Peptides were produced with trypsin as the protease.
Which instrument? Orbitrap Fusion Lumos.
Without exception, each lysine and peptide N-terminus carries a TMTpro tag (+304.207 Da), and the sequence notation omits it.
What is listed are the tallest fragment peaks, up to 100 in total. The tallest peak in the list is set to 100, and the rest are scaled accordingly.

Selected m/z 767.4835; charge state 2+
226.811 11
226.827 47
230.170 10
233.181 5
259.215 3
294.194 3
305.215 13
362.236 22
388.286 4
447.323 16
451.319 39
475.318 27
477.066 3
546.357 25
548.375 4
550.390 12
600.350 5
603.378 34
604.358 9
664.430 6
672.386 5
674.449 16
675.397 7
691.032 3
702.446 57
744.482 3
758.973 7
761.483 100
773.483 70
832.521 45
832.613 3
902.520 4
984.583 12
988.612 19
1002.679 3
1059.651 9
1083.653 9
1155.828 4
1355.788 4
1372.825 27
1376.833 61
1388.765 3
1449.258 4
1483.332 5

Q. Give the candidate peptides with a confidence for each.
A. GIAGVAPNVK
Match confidence: 99%

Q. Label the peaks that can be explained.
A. [(451.32, "y1"), (550.39, "y2"), (664.43, "y3"), (761.48, "y4"), (832.52, "y5"), (988.61, "y7"), (1059.65, "y8"), (362.24, "b1"), (475.32, "b2"), (546.36, "b3"), (603.38, "b4"), (702.45, "b5"), (773.48, "b6"), (984.58, "b8"), (1083.65, "b9"), (447.32, "a2"), (674.45, "a5"), (758.97, "p-NH3++"), (305.22, "tag ion")]

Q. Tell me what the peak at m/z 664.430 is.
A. The ion y3 gives the peak at m/z 664.430; it corresponds to the last 3 residues (NVK), charge 1+.

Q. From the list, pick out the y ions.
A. y1, y2, y3, y4, y5, y7 and y8.